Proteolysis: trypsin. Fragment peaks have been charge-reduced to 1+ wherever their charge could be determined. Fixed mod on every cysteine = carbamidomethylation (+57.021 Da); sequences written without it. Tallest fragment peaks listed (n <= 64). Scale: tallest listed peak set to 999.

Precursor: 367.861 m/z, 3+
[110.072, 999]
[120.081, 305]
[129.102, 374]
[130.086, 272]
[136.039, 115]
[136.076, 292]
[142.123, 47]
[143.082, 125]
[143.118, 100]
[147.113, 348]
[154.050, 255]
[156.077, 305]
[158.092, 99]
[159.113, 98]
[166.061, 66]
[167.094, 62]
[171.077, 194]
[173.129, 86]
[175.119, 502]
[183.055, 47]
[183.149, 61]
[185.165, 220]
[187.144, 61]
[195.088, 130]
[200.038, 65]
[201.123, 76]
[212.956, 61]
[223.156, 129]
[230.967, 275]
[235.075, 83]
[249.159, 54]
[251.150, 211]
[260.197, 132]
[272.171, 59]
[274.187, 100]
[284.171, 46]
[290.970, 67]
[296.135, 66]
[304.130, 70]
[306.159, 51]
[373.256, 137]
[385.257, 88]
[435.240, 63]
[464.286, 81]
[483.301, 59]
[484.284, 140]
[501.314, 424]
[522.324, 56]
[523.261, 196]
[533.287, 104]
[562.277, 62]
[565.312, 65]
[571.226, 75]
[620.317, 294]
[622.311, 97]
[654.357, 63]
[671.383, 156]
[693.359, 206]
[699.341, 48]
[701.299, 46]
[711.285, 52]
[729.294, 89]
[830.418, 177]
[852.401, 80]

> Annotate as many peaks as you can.
110.072 (imm(H)), 120.081 (imm(F)), 129.102 (y1-H2O), 130.086 (y1-NH3), 147.113 (y1), 187.144 (a2), 260.197 (y2), 296.135 (TGH internal), 464.286 (y4), 523.261 (b6), 693.359 (y7), 830.418 (y8)

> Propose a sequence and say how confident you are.
LTGHGGDGFLK - high, 99%

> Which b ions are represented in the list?
b6.

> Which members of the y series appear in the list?
y1, y2, y4, y7 and y8.

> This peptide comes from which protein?
GPI-anchor transamidase (LOC118266341, A0A9R0EHR4, Spodoptera frugiperda), residues 154 to 164 (not unique: other genes encoding it, 2).

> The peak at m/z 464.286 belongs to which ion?
mz=464.286; ion=y4; description=the last 4 residues (GFLK), charge 1+